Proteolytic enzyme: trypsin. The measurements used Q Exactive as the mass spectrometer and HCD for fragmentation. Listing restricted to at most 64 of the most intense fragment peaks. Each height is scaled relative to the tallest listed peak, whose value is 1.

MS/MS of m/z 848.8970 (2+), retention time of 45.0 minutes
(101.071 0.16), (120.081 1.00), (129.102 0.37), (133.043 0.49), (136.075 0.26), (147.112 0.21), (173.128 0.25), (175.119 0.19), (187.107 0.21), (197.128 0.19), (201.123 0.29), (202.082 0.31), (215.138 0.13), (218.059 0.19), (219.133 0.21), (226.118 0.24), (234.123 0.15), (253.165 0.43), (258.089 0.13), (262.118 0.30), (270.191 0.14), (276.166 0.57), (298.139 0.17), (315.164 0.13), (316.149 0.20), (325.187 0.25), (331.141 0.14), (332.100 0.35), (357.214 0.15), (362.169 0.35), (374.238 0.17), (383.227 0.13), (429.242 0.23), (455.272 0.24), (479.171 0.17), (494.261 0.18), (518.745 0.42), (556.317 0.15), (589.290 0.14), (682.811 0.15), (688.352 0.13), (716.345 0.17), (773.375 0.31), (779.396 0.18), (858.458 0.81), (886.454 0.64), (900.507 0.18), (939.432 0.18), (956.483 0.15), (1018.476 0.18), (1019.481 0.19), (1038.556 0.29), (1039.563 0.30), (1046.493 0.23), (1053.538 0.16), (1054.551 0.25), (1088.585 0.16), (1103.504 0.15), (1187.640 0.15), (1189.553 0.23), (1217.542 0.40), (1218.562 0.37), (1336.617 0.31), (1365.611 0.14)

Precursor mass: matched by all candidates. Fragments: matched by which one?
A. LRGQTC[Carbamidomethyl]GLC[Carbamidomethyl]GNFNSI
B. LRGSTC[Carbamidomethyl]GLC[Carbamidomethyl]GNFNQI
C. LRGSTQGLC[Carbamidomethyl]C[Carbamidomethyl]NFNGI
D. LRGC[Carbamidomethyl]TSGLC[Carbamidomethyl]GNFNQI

Pick A, LRGQTC[Carbamidomethyl]GLC[Carbamidomethyl]GNFNSI.

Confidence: almost certain
Peaks accounted for: 101.07 Imm-Q; 120.08 Imm-F; 133.04 Imm-C(cam); 201.12 y(2)-H2O; 219.13 y(2); 253.17 b(2)-NH3; 270.19 b(2); 315.16 y(3)-H2O; 316.15 y(3)-NH3; 331.14 internal C[Carbamidomethyl]GL; 332.10 internal C[Carbamidomethyl]GN; 455.27 b(4); 479.17 internal C[Carbamidomethyl]GNF; 556.32 b(5); 682.81 b(12)(2+); 688.35 a(6); 716.35 b(6); 773.38 b(7); 858.46 a(8); 886.45 b(8); 1046.49 b(9); 1103.50 b(10); 1189.55 a(11); 1217.54 b(11)